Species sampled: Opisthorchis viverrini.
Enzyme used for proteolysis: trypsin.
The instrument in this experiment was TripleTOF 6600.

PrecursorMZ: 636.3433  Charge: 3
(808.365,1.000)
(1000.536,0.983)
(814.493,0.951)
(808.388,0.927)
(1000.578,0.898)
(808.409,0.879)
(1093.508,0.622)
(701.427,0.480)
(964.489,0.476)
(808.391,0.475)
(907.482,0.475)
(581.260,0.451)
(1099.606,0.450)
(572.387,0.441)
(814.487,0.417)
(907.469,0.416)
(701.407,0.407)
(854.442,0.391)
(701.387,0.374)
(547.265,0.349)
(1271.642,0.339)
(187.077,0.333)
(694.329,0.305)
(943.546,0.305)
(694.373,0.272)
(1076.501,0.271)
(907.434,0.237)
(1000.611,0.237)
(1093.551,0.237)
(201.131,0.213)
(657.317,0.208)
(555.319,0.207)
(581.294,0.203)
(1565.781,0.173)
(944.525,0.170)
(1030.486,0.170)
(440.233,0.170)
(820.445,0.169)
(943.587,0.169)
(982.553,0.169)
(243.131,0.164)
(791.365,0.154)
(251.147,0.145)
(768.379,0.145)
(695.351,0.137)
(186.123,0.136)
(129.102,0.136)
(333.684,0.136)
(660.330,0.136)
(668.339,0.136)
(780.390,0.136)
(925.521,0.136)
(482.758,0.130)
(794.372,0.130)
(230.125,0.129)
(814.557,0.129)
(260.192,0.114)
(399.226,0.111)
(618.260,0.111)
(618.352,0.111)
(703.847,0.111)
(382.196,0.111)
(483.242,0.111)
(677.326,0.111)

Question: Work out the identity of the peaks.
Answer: 260.192 is y2+; 572.387 is y5+; 701.427 is y6+; 814.493 is y7+; 943.546 is y8+; 1000.578 is y9+; 251.147 is b2+; 581.260 is b5+; 808.391 is b7+; 907.469 is b8+; 964.489 is b9+; 1093.508 is b10+; 547.265 is b10++; 668.339 is b12++; 703.847 is b13++; 129.102 is y1-H2O+; 925.521 is y8-H2O+; 982.553 is y9-H2O+; 820.445 is y15-NH3++; 677.326 is b6-NH3+; 791.365 is b7-NH3+; 1076.501 is b10-NH3+

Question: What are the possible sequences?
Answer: LHSQDINVGELEAQLLK
Confidence in the match: very high, 99%